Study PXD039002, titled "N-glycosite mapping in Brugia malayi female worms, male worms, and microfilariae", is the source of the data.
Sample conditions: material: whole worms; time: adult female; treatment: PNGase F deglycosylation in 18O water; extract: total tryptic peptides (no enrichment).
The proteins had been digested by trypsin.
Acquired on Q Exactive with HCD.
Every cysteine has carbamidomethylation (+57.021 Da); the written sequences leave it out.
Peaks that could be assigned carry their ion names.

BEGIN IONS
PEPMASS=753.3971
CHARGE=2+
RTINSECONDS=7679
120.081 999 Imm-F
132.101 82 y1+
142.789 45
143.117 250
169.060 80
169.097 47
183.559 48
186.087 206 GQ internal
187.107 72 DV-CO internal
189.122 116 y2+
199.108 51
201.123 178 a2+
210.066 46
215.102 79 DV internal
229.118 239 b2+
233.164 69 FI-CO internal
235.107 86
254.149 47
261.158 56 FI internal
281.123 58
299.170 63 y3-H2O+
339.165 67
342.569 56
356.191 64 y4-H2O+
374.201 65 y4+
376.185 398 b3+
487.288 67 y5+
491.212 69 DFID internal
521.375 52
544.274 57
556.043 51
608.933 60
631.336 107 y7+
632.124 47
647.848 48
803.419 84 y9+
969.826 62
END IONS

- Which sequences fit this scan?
  LDFIDVATGSLGQGL, 99%

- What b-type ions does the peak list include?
  b2 and b3.